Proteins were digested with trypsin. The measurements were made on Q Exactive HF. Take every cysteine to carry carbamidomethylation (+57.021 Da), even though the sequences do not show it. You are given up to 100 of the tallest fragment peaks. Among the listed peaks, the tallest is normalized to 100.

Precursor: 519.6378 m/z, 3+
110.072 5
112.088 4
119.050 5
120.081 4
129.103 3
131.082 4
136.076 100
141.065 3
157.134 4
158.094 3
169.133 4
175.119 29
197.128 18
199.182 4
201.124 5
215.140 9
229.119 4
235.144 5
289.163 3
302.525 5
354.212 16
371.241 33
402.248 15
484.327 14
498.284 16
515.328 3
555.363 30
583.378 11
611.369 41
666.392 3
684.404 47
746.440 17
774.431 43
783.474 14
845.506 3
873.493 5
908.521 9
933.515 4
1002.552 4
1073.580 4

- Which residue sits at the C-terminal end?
  It is arginine (R).

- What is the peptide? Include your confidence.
  - RLPMLYVEAIPVR | fairly confident, 95%

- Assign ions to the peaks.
  175.119 y1+, 371.241 y3+, 484.327 y4+, 555.363 y5+, 684.404 y6+, 783.474 y7+, 498.284 b4+, 611.369 b5+, 774.431 b6+, 873.493 b7+, 1002.552 b8+, 1073.580 b9+, 158.094 y1-NH3+, 354.212 y3-NH3+, 666.392 y6-H2O+, 583.378 a5+, 746.440 a6+, 845.506 a7+, 169.133 int. PV-CO, 197.128 int. PV, 201.124 int. VE-CO, 229.119 int. VE, 112.088 immonium R-NH3, 136.076 immonium Y

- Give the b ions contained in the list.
  b4, b5, b6, b7, b8 and b9.

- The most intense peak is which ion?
  The identity of the m/z 136.076 peak is immonium Y: the immonium ion of tyrosine.